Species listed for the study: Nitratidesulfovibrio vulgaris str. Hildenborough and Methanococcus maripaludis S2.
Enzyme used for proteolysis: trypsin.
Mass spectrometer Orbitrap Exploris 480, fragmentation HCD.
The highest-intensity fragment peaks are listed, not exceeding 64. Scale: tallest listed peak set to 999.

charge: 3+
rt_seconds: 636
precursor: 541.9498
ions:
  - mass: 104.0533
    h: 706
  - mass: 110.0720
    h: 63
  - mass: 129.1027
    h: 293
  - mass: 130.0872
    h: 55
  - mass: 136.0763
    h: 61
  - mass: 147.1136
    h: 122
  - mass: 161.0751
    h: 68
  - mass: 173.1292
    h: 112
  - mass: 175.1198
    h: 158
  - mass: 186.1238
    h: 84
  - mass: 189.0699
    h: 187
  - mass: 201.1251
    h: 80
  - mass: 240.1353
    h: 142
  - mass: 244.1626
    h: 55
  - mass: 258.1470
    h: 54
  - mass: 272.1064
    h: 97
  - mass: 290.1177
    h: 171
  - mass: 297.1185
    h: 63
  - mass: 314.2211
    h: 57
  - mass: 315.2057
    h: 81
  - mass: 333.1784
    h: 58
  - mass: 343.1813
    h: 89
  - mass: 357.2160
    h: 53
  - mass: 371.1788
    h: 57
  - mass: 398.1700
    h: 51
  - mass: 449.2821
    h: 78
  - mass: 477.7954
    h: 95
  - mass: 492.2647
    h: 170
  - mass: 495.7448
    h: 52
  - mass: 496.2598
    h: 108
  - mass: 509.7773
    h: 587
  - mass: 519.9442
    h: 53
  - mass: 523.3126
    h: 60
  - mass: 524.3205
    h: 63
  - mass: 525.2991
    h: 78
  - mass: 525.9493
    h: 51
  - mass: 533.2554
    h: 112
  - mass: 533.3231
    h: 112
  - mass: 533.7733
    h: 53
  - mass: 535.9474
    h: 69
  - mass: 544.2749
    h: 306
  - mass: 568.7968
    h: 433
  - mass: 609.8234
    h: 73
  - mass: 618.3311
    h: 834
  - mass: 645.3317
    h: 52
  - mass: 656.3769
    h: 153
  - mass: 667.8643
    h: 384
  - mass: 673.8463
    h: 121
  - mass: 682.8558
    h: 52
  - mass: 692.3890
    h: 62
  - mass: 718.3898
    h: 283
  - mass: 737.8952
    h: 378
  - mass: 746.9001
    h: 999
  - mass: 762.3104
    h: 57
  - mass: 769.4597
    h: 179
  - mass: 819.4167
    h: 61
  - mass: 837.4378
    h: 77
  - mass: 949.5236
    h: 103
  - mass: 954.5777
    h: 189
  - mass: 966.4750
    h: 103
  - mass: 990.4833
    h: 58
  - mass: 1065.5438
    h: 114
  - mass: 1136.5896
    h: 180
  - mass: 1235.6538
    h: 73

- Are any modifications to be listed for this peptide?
  No, there is none to report.

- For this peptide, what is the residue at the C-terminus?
  K (lysine).

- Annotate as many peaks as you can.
  y1 = 147.1136, y3 = 333.1784, y5 = 544.2749, y7 = 837.4378, y8 = 966.4750, y9 = 1065.5438, y10 = 1136.5896, y10^2+ = 568.7968, y11 = 1235.6538, y11^2+ = 618.3311, y12^2+ = 667.8643, y13^2+ = 718.3898, y14^2+ = 746.9001, b2 = 189.0699, b3 = 290.1177, y1-18 = 129.1027, y1-17 = 130.0872, y11-17^2+ = 609.8234, y14-18^2+ = 737.8952, b3-18 = 272.1064, b4-18 = 371.1788, a2 = 161.0751, precursor-18^3+ = 535.9474, internal TV-28 = 173.1292, internal TV = 201.1251, internal GTV-18 = 240.1353, internal GTV = 258.1470, internal GTVV = 357.2160, internal PNAD = 398.1700, Imm-M = 104.0533, Imm-H = 110.0720

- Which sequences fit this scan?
  MGTVVAVERHPNADK
Confidence: 99%
Looks chimeric with: KGKLDPVIGR, charge 2, m/z 541.84; its peaks: y1 = 175.1198, b2 = 186.1238, b3 = 314.2211, y6 = 656.3769, y7 = 769.4597, y9 = 954.5777